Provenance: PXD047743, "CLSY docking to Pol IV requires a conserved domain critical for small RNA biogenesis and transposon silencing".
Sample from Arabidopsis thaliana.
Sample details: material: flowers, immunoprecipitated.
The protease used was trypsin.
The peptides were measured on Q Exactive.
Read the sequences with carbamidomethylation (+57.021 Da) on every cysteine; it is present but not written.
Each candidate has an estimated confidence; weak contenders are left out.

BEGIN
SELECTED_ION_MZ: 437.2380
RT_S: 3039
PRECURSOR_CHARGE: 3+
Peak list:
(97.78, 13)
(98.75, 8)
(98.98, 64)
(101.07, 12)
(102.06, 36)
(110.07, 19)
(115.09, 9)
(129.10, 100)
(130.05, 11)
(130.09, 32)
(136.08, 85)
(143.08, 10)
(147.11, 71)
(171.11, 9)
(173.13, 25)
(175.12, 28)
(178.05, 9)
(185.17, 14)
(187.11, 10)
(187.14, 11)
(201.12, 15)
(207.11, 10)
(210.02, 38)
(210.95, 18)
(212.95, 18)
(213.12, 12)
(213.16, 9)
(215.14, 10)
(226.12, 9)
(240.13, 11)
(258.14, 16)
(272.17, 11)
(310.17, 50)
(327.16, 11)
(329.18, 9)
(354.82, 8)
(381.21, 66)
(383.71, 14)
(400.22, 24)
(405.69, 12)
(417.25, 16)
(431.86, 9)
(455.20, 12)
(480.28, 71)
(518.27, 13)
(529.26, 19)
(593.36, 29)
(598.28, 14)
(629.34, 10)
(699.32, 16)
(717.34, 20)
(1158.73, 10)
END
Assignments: 147.11: y1, 310.17: y2, 381.21: y3, 480.28: y4, 593.36: y5, 258.14: b2, 329.18: b3, 400.22: b4, 529.26: b5, 717.34: b7, 129.10: y1-H2O, 130.09: y1-NH3, 518.27: y10-NH3++, 240.13: b2-H2O, 598.28: b6-H2O, 699.32: b7-H2O, 115.09: int(AA-CO), 143.08: int(AA), 171.11: int(VA), 185.17: int(LV-CO), 187.14: int(TL-CO), 213.16: int(LV), 215.14: int(TL), 102.06: imm. E, 136.08: imm. Y
Peptide candidates:
1) KEAAESTLVAYK (99%)
Modifications: none | Elemental formula: C58H96N14O20 | Calculated mass: 1308.6925 Da | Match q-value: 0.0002 | Order not fixed by the main ion series: K1-E2, S6-T7